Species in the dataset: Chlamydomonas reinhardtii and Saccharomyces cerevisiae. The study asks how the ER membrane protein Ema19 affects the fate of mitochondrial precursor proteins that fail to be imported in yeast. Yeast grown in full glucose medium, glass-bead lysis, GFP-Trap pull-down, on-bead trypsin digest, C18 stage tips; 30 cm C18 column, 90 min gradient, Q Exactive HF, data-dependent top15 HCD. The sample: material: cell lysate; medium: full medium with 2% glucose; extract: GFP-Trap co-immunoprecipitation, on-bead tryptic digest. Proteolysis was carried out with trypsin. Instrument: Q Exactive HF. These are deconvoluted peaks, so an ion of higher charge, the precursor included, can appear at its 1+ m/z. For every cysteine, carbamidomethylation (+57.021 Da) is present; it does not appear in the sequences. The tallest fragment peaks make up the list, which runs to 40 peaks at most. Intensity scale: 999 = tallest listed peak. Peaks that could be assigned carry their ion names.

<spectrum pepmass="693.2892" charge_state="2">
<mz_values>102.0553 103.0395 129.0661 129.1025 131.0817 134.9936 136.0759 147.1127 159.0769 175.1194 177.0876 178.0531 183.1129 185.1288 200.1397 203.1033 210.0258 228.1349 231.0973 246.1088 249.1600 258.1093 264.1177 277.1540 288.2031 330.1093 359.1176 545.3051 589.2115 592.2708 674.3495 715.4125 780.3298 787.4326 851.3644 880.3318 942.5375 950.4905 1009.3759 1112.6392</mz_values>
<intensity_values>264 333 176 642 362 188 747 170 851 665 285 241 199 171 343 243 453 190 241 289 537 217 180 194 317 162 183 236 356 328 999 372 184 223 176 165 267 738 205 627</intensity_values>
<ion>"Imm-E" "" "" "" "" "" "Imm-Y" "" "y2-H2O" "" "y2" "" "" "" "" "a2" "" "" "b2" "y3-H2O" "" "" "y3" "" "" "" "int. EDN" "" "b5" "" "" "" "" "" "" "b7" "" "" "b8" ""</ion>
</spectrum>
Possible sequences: {"TEDNEYQEISAS": "99%"}
Mods: none
Molecular formula: C56H84N14O27
Intensity explained: 29%
Bonds covered: 6 of 11
From protein: Asparagine--tRNA ligase, cytoplasmic (DED81, P38707)
Position in protein: 51-62
Taxon: Saccharomyces cerevisiae
Precursor neutral mass: 1384.564 Da
Order taken from the database: T1-E2, D3-E5, Y6-Q7, A11-S12